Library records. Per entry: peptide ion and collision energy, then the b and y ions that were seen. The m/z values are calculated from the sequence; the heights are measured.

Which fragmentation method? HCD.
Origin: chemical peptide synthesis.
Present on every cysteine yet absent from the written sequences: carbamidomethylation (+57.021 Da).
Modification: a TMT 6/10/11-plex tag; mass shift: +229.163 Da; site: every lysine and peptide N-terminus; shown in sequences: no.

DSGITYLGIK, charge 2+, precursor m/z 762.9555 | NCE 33
-----
Masse 345.197 Int. 46 b1
Masse 376.276 Int. 100 y1
Masse 432.229 Int. 19 b2
Masse 489.251 Int. 33 b3
Masse 489.360 Int. 27 y2
Masse 546.381 Int. 91 y3
Masse 602.335 Int. 55 b4
Masse 659.465 Int. 41 y4
Masse 703.382 Int. 44 b5
Masse 822.529 Int. 33 y5
Masse 866.446 Int. 49 b6
Masse 923.576 Int. 54 y6
Masse 979.530 Int. 50 b7
Masse 1036.551 Int. 56 b8
Masse 1093.682 Int. 17 y8
Masse 1149.635 Int. 31 b9
Masse 1180.714 Int. 27 y9
-----

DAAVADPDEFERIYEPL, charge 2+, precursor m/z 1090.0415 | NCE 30
-----
Masse 132.102 Int. 1 y1
Masse 229.155 Int. 12 y2
Masse 345.197 Int. 20 b1
Masse 416.234 Int. 11 b2
Masse 487.271 Int. 23 b3
Masse 586.340 Int. 22 b4
Masse 657.377 Int. 11 b5
Masse 772.404 Int. 100 b6
Masse 790.446 Int. 4 y6
Masse 829.915 Int. 3 b13++
Masse 911.446 Int. 4 b14++
Masse 919.488 Int. 1 y7
Masse 975.968 Int. 28 b15++
Masse 984.484 Int. 9 b8
Masse 1024.494 Int. 2 b16++
Masse 1066.557 Int. 3 y8
Masse 1113.526 Int. 3 b9
Masse 1195.599 Int. 10 y9
Masse 1389.637 Int. 2 b11
Masse 1407.679 Int. 45 y11
Masse 1522.706 Int. 3 y12
Masse 1593.743 Int. 4 y13
Masse 1692.812 Int. 2 y14
Masse 1763.849 Int. 1 y15
Masse 1834.886 Int. 2 y16
Masse 1950.928 Int. 1 b15
-----

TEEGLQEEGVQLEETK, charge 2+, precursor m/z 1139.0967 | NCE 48
-----
Masse 331.218 Int. 65 b1
Masse 376.276 Int. 39 y1
Masse 460.260 Int. 85 b2
Masse 477.323 Int. 29 y2
Masse 589.303 Int. 78 b3
Masse 606.366 Int. 12 y3
Masse 646.325 Int. 100 b4
Masse 735.409 Int. 7 y4
Masse 759.409 Int. 34 b5
Masse 848.493 Int. 3 y5
Masse 887.467 Int. 24 b6
Masse 1016.510 Int. 14 b7
Masse 1145.552 Int. 7 b8
Masse 1202.574 Int. 8 b9
-----

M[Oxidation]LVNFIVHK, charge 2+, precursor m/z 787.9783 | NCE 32
-----
Masse 376.276 Int. 100 y1
Masse 377.206 Int. 23 b1
Masse 490.290 Int. 23 b2
Masse 513.335 Int. 89 y2
Masse 589.358 Int. 27 b3
Masse 599.879 Int. 7 y8++
Masse 612.403 Int. 57 y3
Masse 703.401 Int. 13 b4
Masse 725.487 Int. 22 y4
Masse 850.469 Int. 34 b5
Masse 872.556 Int. 30 y5
Masse 963.553 Int. 33 b6
Masse 986.598 Int. 64 y6
Masse 1062.622 Int. 33 b7
Masse 1085.667 Int. 33 y7
Masse 1198.751 Int. 23 y8
Masse 1199.681 Int. 19 b8
-----

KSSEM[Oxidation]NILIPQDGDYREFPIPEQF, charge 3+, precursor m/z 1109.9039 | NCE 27
-----
Masse 294.145 Int. 6 y2
Masse 445.771 Int. 1 b4++
Masse 520.240 Int. 33 y4
Masse 576.310 Int. 5 b6++
Masse 632.852 Int. 26 b7++
Masse 689.394 Int. 72 b8++
Masse 730.377 Int. 4 y6
Masse 745.936 Int. 100 b9++
Masse 916.005 Int. 3 b12++
Masse 919.423 Int. 13 y15++
Masse 975.965 Int. 1 y16++
Masse 1002.030 Int. 2 b14++
Masse 1299.667 Int. 4 b18++
Masse 1325.652 Int. 3 y10
Masse 1377.781 Int. 3 b8
Masse 1404.736 Int. 14 b20++
Masse 1490.865 Int. 7 b9
Masse 1497.701 Int. 1 y12
Masse 1837.839 Int. 5 y15
-----

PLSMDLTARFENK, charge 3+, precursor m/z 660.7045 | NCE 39
-----
Masse 376.276 Int. 31 y1
Masse 440.307 Int. 14 b2
Masse 490.319 Int. 24 y2
Masse 497.288 Int. 4 y6++
Masse 527.339 Int. 10 b3
Masse 604.353 Int. 100 y8++
Masse 607.842 Int. 8 b9++
Masse 619.361 Int. 16 y3
Masse 658.380 Int. 6 b4
Masse 661.867 Int. 4 y9++
Masse 681.376 Int. 2 b10++
Masse 727.387 Int. 4 y10++
Masse 745.897 Int. 6 b11++
Masse 766.430 Int. 18 y4
Masse 770.903 Int. 8 y11++
Masse 773.406 Int. 49 b5
Masse 827.445 Int. 6 y12++
Masse 886.491 Int. 10 b6
Masse 987.538 Int. 4 b7
-----

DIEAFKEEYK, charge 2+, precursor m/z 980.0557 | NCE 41
-----
Masse 345.197 Int. 100 b1
Masse 376.276 Int. 40 y1
Masse 458.281 Int. 31 b2
Masse 539.339 Int. 16 y2
Masse 587.324 Int. 71 b3
Masse 658.361 Int. 38 b4
Masse 668.382 Int. 11 y3
Masse 686.897 Int. 12 y7++
Masse 751.419 Int. 10 y8++
Masse 797.424 Int. 12 y4
Masse 805.429 Int. 24 b5
Masse 807.961 Int. 13 y9++
Masse 1154.682 Int. 27 y5
Masse 1162.687 Int. 14 b6
Masse 1291.730 Int. 15 b7
Masse 1420.772 Int. 10 b8
-----